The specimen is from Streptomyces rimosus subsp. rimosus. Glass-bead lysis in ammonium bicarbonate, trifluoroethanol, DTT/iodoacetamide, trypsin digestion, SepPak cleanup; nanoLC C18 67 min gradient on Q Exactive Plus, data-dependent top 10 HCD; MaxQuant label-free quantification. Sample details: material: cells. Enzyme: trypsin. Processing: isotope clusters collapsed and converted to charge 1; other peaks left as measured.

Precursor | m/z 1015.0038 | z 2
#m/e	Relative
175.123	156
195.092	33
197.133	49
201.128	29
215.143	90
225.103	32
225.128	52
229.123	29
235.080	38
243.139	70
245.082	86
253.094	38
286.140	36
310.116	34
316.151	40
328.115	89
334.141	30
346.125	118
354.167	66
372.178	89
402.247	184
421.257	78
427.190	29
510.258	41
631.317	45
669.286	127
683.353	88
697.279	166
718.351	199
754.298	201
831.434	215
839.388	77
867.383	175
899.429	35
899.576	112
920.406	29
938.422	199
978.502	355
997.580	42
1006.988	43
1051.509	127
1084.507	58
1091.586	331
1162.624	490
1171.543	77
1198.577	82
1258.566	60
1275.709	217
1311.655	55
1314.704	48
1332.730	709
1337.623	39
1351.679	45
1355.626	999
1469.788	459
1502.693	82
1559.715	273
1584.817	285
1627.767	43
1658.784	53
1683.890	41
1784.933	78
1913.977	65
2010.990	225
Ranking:
* DETVDHGLALFLSNDNLR, 0.99
Modified residues: none
Formula: C87H137N25O31
Calculated monoisotopic mass: 2027.9912 Da
Precursor mass error: +0.9 ppm
Bonds covered: 14 of 17
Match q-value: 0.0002
Organism: Streptomyces rimosus
Measured neutral mass: 2027.993 Da
Stretches of unproven order: N14-D15, N16-R18
Ion assignments: {"402.247": "y3", "631.317": "y5", "718.351": "y6", "831.434": "y7", "978.502": "y8", "1091.586": "y9", "1162.624": "y10", "1275.709": "y11", "1332.730": "y12", "1469.788": "y13", "1584.817": "y14", "1683.890": "y15", "1784.933": "y16", "1913.977": "y17", "346.125": "b3", "697.279": "b6", "754.298": "b7", "867.383": "b8", "938.422": "b9", "1051.509": "b10", "1198.577": "b11", "1311.655": "b12", "1627.767": "b15", "328.115": "b3-18", "920.406": "b9-18", "669.286": "a6", "839.388": "a8", "253.094": "internal-DH", "310.116": "internal-DHG", "316.151": "internal-TVD"}